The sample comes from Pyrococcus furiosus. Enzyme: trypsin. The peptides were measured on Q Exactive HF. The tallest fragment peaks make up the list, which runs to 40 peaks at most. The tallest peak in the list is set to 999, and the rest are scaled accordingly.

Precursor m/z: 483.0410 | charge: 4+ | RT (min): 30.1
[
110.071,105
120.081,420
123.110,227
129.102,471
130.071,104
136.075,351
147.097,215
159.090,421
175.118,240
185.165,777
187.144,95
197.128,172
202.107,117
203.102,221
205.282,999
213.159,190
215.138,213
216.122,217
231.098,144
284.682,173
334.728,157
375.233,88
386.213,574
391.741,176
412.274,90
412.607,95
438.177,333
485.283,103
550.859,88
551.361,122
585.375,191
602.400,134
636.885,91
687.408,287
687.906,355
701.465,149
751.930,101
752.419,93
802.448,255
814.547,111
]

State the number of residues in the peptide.
18 residues.

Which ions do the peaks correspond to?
{"y1 +R": 175.118, "y3 +TV": 375.233, "y5 +KV": 602.400, "y6 +V": 701.465, "y7 +L": 814.547, "y10++ +GTK": 550.859, "y12++ +GD": 636.885, "y13++ +T": 687.408, "y14++ +E": 751.930, "y15++ +T": 802.448, "b2 +VI": 213.159, "y5-NH3": 585.375, "a2": 185.165, "y13++ M+1": 687.906}

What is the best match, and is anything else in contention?
VIITETGDGTKLVKVTVR
Confidence in the match: 99%